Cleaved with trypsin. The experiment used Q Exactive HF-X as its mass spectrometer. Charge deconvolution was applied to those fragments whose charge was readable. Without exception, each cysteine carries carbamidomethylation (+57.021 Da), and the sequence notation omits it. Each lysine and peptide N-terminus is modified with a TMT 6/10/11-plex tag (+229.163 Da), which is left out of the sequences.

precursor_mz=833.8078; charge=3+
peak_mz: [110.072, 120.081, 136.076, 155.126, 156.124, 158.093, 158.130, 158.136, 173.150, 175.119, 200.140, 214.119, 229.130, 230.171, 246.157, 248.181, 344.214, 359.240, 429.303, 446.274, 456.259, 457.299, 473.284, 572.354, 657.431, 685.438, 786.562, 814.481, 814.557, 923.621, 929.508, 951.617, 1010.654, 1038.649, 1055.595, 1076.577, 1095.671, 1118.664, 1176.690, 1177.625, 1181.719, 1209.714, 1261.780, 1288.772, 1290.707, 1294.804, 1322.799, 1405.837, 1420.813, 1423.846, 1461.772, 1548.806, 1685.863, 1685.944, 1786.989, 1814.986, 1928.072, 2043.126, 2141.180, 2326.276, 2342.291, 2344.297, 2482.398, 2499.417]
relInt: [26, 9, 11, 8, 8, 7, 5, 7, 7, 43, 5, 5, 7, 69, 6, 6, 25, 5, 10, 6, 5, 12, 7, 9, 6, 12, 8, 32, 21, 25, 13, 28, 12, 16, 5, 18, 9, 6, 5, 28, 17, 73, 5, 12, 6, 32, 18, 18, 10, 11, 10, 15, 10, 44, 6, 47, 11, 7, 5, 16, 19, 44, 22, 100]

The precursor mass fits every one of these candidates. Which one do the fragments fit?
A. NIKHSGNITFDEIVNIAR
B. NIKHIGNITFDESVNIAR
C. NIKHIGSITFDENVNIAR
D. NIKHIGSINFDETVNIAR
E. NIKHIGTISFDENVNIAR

NIKHSGNITFDEIVNIAR (A).

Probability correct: 99%
Annotation: 110.072 (imm H), 120.081 (imm F), 158.093 (y1-NH3), 175.119 (y1), 214.119 (internal VN), 229.130 (y2-NH3), 230.171 (tag ion), 246.157 (y2), 344.214 (b1), 359.240 (y3), 429.303 (a2), 456.259 (y4-NH3), 457.299 (b2), 473.284 (y4), 572.354 (y5), 685.438 (y6), 786.562 (a3), 814.481 (y7), 814.557 (b3), 923.621 (a4), 929.508 (y8), 951.617 (b4), 1010.654 (a5), 1038.649 (b5), 1076.577 (y9), 1095.671 (b6), 1177.625 (y10), 1181.719 (a7), 1209.714 (b7), 1290.707 (y11), 1294.804 (a8), 1322.799 (b8), 1405.837 (b9-H2O), 1423.846 (b9), 1461.772 (y13), 1548.806 (y14), 1685.863 (y15), 1685.944 (b11), 1786.989 (a12), 1814.986 (b12), 1928.072 (b13), 2043.126 (y16), 2141.180 (b15), 2499.417 (parent)